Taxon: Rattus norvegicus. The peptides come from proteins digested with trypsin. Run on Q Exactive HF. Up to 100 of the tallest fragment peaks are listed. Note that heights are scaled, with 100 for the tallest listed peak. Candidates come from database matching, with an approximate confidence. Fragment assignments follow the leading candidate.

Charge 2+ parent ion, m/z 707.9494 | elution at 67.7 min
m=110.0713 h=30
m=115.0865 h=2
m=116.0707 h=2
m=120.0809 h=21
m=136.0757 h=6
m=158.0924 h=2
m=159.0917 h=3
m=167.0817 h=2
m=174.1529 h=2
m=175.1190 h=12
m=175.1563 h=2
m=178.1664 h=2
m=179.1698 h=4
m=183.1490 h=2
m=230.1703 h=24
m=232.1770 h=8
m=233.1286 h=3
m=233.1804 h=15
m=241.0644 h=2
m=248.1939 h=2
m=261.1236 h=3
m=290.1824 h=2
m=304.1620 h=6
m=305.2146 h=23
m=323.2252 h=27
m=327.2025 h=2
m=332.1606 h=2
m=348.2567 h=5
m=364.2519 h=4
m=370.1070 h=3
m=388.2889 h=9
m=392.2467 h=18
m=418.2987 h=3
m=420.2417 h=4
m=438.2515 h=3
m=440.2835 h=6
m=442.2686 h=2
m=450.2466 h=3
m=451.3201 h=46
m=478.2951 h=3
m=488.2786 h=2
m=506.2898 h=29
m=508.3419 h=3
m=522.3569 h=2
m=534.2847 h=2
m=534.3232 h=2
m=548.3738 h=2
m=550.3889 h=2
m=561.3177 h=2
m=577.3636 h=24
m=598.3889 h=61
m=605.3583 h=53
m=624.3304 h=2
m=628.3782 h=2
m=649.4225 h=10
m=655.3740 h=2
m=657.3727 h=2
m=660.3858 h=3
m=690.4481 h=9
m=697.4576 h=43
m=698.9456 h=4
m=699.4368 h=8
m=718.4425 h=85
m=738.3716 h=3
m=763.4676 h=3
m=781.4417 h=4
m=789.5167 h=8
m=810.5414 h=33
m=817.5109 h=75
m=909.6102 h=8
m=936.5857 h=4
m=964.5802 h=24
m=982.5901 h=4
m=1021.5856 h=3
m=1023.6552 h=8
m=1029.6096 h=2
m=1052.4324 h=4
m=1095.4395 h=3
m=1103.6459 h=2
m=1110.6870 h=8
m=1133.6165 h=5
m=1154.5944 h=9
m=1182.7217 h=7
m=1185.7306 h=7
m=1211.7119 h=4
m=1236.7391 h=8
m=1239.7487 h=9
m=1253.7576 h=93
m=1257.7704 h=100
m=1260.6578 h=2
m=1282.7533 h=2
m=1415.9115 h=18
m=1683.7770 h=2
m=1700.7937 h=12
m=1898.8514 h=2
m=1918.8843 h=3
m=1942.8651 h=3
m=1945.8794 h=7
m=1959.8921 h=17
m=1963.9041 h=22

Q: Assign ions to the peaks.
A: y1 = 451.3201, y2 = 598.3889, y3 = 697.4576, y4 = 810.5414, y5 = 909.6102, y6 = 1023.6552, b1 = 392.2467, b2 = 506.2898, b3 = 605.3583, b4 = 718.4425, b5 = 817.5109, b6 = 964.5802, b2-H2O = 488.2786, a1 = 364.2519, a2 = 478.2951, a3 = 577.3636, a4 = 690.4481, a5 = 789.5167, a6 = 936.5857, prec-H2O++ = 698.9456, prec-NH3++ = 699.4368, internal NVL = 327.2025, immonium F = 120.0809, cleaved tag = 305.2146

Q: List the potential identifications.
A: [+304.2071]-SNVLVFK[+304.2071], 0.99